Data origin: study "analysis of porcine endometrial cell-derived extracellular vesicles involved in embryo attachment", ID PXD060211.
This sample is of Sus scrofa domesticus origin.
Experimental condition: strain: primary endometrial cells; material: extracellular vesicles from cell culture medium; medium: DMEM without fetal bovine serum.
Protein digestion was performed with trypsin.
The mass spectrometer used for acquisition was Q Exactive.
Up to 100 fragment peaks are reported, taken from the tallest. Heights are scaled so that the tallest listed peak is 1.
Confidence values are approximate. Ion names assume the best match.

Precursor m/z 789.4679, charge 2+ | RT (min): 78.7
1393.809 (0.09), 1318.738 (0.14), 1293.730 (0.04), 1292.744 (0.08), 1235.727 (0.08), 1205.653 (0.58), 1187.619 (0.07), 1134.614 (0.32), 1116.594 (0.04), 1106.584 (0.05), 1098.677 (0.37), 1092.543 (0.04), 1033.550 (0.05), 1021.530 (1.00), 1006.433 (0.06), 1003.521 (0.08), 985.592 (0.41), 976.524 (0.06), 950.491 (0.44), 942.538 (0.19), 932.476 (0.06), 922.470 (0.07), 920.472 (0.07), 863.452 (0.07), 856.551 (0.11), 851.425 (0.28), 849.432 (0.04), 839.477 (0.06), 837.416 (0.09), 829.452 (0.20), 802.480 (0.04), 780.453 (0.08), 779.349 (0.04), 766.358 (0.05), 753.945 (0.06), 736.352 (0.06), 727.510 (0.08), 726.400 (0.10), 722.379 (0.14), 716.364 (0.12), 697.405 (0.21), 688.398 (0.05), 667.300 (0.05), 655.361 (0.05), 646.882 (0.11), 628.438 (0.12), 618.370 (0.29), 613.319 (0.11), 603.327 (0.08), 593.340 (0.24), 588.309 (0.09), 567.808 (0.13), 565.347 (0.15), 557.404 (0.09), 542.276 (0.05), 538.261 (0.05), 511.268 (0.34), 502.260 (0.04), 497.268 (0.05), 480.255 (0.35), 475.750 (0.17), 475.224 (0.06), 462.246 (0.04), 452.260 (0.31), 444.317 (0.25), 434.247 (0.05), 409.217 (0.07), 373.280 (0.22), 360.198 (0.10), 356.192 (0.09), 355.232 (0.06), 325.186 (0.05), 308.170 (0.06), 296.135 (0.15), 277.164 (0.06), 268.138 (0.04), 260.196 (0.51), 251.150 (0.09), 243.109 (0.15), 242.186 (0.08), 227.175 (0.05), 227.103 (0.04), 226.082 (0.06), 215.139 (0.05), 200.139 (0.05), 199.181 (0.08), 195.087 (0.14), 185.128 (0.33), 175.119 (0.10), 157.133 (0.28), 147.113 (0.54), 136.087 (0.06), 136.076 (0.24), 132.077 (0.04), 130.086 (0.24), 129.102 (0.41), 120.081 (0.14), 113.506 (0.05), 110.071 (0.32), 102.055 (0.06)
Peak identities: 102.055 [immonium E], 110.071 [immonium H], 129.102 [y1-H2O], 130.086 [y1-NH3], 147.113 [y1], 157.133 [a2], 185.128 [b2], 195.087 [int(GH)], 199.181 [int(LL-CO)], 215.139 [int(LT)], 227.175 [int(LL)], 242.186 [y2-H2O], 251.150 [int(HL)], 260.196 [y2], 296.135 [int(TGH)], 308.170 [int(GHL)], 325.186 [b4-H2O], 355.232 [int(VALA)], 373.280 [y3], 409.217 [int(LTGH)], 444.317 [y4], 452.260 [a5], 462.246 [b5-H2O], 475.750 [b9²⁺], 480.255 [b5], 502.260 [b10-H2O²⁺], 511.268 [b10²⁺], 557.404 [y5], 565.347 [a6], 567.808 [b11²⁺], 593.340 [b6], 603.327 [b12²⁺], 618.370 [y11²⁺], 628.438 [y6], 646.882 [y12²⁺], 688.398 [y13-H2O²⁺], 697.405 [y13²⁺], 722.379 [b7], 727.510 [y7], 753.945 [y14²⁺], 780.453 [prec-H2O²⁺], 851.425 [b8], 856.551 [y8], 932.476 [b9-H2O], 950.491 [b9], 985.592 [y9], 1003.521 [b10-H2O], 1021.530 [b10], 1098.677 [y10], 1116.594 [b11-H2O], 1134.614 [b11], 1205.653 [b12], 1235.727 [y11], 1292.744 [y12], 1318.738 [b13], 1393.809 [y13]
Candidate sequences:
1. ALTGHLEEVALALLK: near certain, 99%
PTMs: none | Chemical formula: C72H124N18O21 | Backbone bonds with an ion: 14 of 14 | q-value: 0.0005
Likely interfering peptide: NQILNLTTDNANILLQIDNAR/3 at m/z 789.76, with 175.119 [y1], 243.109 [b2], 356.192 [b3], 360.198 [y3], 475.224 [y4], 588.309 [y5], 716.364 [y6], 829.452 [y7], 942.538 [y8]